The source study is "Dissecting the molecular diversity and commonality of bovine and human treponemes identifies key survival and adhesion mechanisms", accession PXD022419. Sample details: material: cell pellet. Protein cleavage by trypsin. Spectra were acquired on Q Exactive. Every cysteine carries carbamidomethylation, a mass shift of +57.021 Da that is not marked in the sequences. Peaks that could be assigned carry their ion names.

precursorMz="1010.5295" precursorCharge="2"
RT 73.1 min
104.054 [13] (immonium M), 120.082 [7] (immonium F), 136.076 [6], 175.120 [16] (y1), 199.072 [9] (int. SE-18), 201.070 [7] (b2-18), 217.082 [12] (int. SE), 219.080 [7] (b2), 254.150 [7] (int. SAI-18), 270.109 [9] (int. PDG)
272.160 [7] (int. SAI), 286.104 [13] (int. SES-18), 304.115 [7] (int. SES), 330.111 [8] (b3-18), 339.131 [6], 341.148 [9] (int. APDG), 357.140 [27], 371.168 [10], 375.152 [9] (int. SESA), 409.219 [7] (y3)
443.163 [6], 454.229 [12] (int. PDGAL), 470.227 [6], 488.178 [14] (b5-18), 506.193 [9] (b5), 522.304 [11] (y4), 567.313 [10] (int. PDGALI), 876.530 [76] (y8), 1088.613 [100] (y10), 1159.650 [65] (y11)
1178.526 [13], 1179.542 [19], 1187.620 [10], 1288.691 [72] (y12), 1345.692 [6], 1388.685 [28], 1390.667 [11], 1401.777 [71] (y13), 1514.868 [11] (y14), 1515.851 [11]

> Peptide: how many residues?
A total of 19 residues.

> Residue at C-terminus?
Arginine [R].

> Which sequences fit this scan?
1) MSESAIIEAPDGALIIFSR | almost certain, 99%

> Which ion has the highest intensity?
m/z 1088.613 is labelled y10, which refers to the last 10 residues (PDGALIIFSR), charge 1+.

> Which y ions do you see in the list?
y1, y3, y4, y8, y10, y11, y12, y13 and y14.

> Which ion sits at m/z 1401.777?
Assignment for m/z 1401.777: y13, i.e. the last 13 residues (IEAPDGALIIFSR), charge 1+.

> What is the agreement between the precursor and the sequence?
By calculation the m/z is 1010.5246, which means an error of +4.8 ppm.